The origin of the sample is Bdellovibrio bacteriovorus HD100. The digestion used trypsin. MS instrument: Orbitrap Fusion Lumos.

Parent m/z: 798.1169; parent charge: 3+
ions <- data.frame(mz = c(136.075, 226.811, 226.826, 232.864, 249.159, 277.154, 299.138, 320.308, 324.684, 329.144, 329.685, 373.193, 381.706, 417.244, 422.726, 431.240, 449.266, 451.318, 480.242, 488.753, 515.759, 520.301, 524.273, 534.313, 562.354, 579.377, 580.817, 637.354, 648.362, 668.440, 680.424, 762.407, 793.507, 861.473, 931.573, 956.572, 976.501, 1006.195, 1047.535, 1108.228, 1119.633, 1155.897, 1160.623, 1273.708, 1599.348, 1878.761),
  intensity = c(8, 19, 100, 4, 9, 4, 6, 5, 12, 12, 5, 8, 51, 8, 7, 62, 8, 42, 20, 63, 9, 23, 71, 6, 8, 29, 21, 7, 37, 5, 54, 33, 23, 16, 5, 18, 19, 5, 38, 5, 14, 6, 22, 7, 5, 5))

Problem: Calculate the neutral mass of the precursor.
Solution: 2391.329 Da, where the mass equals 3 times (m/z − 1.00728).

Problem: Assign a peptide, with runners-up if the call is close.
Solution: [TMTpro]-GSAQNVDALIYYITQK[TMTpro] (secure)

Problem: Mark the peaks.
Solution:
- 136.075: imm Y
- 249.159: internal-IY-CO
- 277.154: internal-IY
- 329.144: internal-NVD
- 449.266: b2
- 451.318: y1
- 520.301: b3
- 562.354: y2-NH3
- 579.377: y2
- 648.362: b4
- 680.424: y3
- 762.407: b5
- 793.507: y4
- 861.473: b6
- 956.572: y5
- 976.501: b7
- 1047.535: b8
- 1119.633: y6
- 1160.623: b9
- 1273.708: b10